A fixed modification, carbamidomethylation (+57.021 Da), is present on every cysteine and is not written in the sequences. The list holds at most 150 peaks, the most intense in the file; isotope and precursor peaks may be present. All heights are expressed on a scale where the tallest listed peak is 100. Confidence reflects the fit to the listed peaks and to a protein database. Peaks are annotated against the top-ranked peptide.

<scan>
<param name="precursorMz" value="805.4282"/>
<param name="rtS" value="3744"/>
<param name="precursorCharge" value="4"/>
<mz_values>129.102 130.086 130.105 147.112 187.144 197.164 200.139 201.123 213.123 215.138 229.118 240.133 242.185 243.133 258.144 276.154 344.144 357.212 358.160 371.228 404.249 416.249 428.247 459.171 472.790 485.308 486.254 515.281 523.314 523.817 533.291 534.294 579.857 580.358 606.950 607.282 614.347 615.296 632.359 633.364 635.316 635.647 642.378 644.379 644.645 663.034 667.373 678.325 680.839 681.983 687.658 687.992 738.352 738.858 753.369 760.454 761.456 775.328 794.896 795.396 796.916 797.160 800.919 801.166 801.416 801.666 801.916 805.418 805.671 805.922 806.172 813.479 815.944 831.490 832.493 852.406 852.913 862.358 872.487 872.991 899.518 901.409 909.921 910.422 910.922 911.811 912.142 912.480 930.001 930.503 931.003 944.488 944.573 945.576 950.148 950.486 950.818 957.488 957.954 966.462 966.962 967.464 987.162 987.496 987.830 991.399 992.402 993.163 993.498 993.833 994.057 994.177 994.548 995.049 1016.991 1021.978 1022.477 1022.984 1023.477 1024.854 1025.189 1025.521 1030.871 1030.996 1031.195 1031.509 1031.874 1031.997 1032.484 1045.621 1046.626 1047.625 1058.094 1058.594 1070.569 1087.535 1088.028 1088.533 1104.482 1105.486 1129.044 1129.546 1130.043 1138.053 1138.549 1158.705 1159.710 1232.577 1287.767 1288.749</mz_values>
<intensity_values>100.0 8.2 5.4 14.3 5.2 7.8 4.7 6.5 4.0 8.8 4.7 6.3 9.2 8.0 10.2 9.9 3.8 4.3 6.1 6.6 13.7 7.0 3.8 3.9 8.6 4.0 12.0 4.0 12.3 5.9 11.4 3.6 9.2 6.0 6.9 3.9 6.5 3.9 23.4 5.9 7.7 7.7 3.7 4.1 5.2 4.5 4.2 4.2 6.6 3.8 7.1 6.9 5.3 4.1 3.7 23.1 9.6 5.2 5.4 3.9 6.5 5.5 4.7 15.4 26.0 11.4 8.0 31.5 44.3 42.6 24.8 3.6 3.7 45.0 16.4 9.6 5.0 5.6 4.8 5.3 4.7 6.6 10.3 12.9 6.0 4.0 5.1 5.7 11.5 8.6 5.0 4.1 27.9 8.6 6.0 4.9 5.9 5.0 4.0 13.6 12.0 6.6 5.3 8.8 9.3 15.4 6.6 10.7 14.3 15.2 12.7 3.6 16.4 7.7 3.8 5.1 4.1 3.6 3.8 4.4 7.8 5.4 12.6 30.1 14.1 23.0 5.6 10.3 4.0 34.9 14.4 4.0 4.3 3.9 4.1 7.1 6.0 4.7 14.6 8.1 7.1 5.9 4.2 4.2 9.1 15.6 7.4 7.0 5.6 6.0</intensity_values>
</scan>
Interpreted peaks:
* 129.102 = y1-18
* 831.490 = y7
* 805.671 = precursor^4 M+1
* 805.922 = precursor^4 M+2
* 1045.621 = y9
* 805.418 = precursor^4
* 944.573 = y8
* 801.416 = precursor-17^4 M+1
* 806.172 = precursor^4 M+3
* 632.359 = y5
* 760.454 = y6
* 832.493 = y7 M+1
* 1158.705 = y10
* 801.166 = precursor-17^4
* 991.399 = b8
* 993.833 = y25^3 M+2
* 1104.482 = b9
* 1046.626 = y9 M+1
* 993.498 = y25^3 M+1
* 147.112 = y1
* 404.249 = y3
* 966.462 = b16^2
* 910.422 = b15^2 M+1
* 523.314 = y9^2
* 486.254 = b4
* 966.962 = b16^2 M+1
* 930.001 = y16^2
* 801.666 = precursor-17^4 M+2
* 533.291 = y4
* 993.163 = y25^3
* 909.921 = b15^2
* 258.144 = y2-18
* 276.154 = y2
* 852.406 = b14^2
* 761.456 = y6 M+1
* 579.857 = y10^2
* 242.185 = b2
* 1138.549 = b19^2 M+1
* 215.138 = internal LT
* 945.576 = y8 M+1
* 472.790 = y8^2
* 930.503 = y16^2 M+1
* 130.086 = y1-17
* 1105.486 = b9 M+1
* 243.133 = internal LE
* 801.916 = precursor-17^4 M+3
* 1025.189 = b26^3 M+1
* 1159.710 = y10 M+1
* 1087.535 = b18^2
* 687.658 = b17^3
* 1129.044 = b19-18^2
* 416.249 = y7^2
* 1232.577 = b10
* 606.950 = b15^3
* 687.992 = b17^3 M+1
* 967.464 = b16^2 M+2
* 901.409 = b15-17^2
* 371.228 = b3
* 680.839 = b11^2
* 992.402 = b8 M+1
* 201.123 = internal DI-28
* 614.347 = y5-18
* 358.160 = internal LED
* 910.922 = b15^2 M+2
* 950.148 = y24^3
* 580.358 = y10^2 M+1
* 1088.028 = b18^2 M+1
* 950.818 = y24^3 M+2
* 1129.546 = b19-18^2 M+1
* 523.817 = y9^2 M+1
* 633.364 = y5 M+1
* 912.480 = y23^3 M+2
* 862.358 = b7
* 130.105 = y1-18 M+1
* 794.896 = b13^2
* 1025.521 = b26^3 M+2
* 872.991 = y15^2 M+1
* 738.352 = b12^2
* 644.645 = b16^3
* 775.328 = b6
* 187.144 = internal LT-28
* 912.142 = y23^3 M+1
* 1021.978 = b17-18^2
* 931.003 = y16^2 M+2
* 852.913 = b14^2 M+1
* 950.486 = y24^3 M+1
* 872.487 = y15^2
* 800.919 = precursor-18^4
* 1088.533 = b18^2 M+2
* 229.118 = internal DI
* 200.139 = internal AK
* 663.034 = y17^3
* 1024.854 = b26^3
* 1058.094 = y18^2
* 357.212 = internal KDI
* 1130.043 = b19-18^2 M+2
* 1138.053 = b19^2
* 644.379 = y11^2
* 738.858 = b12^2 M+1
* 1022.477 = b17-18^2 M+1
* 485.308 = internal LKKD
* 1047.625 = y9 M+2
* 515.281 = y4-18
* 957.954 = b16-17^2
* 911.811 = y23^3
* 607.282 = b15^3 M+1
* 795.396 = b13^2 M+1
* 615.296 = b5
* 1058.594 = y18^2 M+1
* 459.171 = internal DIDD
* 428.247 = internal AKVE
* 344.144 = internal DID
* 1023.477 = b17-18^2 M+3
* 815.944 = y14^2
* 813.479 = y7-18
* 1022.984 = b17-18^2 M+2
* 534.294 = y4 M+1
Candidate: KLEDECSELKKDIDDLELTLAKVEKEK (near certain)
Modified residues: only the fixed ones; Molecular formula: C138H236N34O51S; Theoretical neutral mass: 3217.6639 Da; Intensity explained: 82%; Bonds covered: 25 of 26; Precursor neutral mass: 3217.684 Da; Order not fixed by the main ion series: K1-L2

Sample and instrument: The biological material was derived from Homo sapiens. Recorded for this sample: clinical group: histologically normal; time: fetal; material: heart; extract: basic reversed-phase peptide fractionation; method: basic reversed-phase fractionation, LTQ Orbitrap Elite; fraction: 26. Protein digestion was performed with trypsin. The method of fragmentation was HCD.